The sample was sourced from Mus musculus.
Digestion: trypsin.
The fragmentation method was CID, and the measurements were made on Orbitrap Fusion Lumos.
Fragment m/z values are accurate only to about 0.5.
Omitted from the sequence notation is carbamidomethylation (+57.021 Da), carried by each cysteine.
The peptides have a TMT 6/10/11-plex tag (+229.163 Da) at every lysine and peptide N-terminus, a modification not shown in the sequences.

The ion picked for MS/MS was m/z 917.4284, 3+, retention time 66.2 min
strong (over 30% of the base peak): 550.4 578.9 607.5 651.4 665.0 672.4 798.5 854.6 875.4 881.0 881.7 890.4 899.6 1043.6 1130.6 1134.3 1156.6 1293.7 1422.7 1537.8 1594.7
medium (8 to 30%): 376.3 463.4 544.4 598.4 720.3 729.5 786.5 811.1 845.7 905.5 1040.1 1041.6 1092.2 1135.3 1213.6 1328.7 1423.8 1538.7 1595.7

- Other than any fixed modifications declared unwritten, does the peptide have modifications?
  Yes. The peptide carries the following: oxidation on M16.

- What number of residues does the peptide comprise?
  Residues: 20.

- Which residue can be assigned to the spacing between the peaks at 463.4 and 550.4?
  Here the gap is 87.0, a match for serine (S) with its residue mass of 87.0.

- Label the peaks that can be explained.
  [(376.3, "y(1) +K"), (463.4, "y(2) +S"), (550.4, "y(3) +S"), (651.4, "y(4) +T"), (798.5, "y(5) +M(ox)"), (899.6, "y(6) +T"), (1156.6, "y(8) +PC"), (578.9, "y(8)(2+)"), (1213.6, "y(9) +G"), (607.5, "y(9)(2+)"), (1328.7, "y(10) +D"), (665.0, "y(10)(2+)"), (729.5, "y(11)(2+) +E"), (811.1, "y(12)(2+) +Y"), (854.6, "y(13)(2+) +S"), (1040.1, "y(16)(2+) +NQE"), (544.4, "b(3) +NSI"), (672.4, "b(4) +Q"), (786.5, "b(5) +N"), (1043.6, "b(7) +QE"), (1130.6, "b(8) +S"), (1293.7, "b(9) +Y"), (1422.7, "b(10) +E"), (1537.8, "b(11) +D"), (1594.7, "b(12) +G"), (720.3, "y(11)-18(2+)"), (845.7, "y(13)-18(2+)"), (1041.6, "b(16)-18(2+)"), (1092.2, "b(17)-18(2+)"), (1423.8, "b(10) iso1"), (1538.7, "b(11) iso1"), (1595.7, "b(12) iso1")]

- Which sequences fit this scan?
  NSIQNQESYEDGPCTM(ox)TSSK
ID confidence: very high

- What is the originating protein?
  Trafficking protein particle complex 8 (Trappc8, A0A286YCX6), residues 252 to 271.

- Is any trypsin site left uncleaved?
  None present.